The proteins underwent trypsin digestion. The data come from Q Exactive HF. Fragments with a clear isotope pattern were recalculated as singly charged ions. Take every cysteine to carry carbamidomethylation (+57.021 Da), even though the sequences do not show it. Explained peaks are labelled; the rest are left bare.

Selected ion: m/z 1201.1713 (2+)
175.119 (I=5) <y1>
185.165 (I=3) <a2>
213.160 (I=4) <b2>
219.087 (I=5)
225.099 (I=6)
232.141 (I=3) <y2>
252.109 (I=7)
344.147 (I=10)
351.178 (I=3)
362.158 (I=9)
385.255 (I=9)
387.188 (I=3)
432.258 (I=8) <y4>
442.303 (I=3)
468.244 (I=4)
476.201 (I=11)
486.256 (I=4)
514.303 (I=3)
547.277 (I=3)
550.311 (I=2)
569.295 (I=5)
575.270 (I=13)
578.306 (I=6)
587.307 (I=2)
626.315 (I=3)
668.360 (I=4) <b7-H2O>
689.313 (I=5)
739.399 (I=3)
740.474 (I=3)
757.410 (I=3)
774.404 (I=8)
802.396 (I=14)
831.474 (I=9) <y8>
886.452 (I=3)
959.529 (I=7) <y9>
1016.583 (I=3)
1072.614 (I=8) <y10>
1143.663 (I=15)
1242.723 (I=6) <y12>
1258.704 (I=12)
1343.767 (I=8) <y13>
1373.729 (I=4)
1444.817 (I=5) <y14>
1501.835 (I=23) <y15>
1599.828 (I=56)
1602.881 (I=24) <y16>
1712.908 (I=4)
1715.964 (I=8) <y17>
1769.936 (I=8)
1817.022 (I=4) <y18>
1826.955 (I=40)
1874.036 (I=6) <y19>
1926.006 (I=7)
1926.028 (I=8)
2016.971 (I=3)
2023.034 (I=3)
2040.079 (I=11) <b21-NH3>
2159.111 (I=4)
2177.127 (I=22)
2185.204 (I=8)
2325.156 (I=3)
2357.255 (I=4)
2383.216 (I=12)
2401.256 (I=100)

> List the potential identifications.
LVVSEGTLTGTTVALQGQTISLGR
Posterior probability: 99%
Lower-ranked matches: none close